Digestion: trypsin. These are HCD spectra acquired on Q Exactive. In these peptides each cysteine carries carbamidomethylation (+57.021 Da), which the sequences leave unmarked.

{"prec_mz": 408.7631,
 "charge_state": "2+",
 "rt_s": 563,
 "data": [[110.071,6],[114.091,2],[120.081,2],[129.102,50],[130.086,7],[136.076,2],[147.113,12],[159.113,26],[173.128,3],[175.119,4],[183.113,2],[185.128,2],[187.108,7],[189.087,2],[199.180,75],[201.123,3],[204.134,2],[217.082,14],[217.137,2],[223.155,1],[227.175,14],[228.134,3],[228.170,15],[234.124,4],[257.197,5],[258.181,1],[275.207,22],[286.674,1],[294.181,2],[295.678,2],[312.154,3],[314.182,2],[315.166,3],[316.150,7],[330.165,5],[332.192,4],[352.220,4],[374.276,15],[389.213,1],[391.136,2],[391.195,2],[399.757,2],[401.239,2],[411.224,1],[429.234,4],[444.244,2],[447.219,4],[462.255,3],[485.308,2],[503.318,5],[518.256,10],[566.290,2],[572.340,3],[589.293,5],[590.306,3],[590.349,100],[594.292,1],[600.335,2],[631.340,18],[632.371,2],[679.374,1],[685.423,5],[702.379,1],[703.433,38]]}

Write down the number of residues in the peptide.
7 residues in total.

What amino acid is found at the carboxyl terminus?
Lysine, written K.

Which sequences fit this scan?
#1 LLSEVKK (confident, 99%)

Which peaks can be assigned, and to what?
y1 (147.113); y2 (275.207); y3 (374.276); y4 (503.318); y5 (590.349); y5 2+ (295.678); y6 (703.433); y6 2+ (352.220); b2 (227.175); y1-H2O (129.102); y1-NH3 (130.086); y2-H2O (257.197); y2-NH3 (258.181); y4-H2O (485.308); y5-H2O (572.340); y5-H2O 2+ (286.674); y6-H2O (685.423); a2 (199.180); precursor-H2O 2+ (399.757); internal LS-CO (173.128); internal LS-H2O (183.113); internal SE-CO (189.087); internal LS (201.123); internal SE (217.082); internal VK (228.170); internal LSE-H2O (312.154); internal SEV (316.150); internal LSE (330.165); internal LSEV (429.234); internal SEVK (444.244)

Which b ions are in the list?
b2.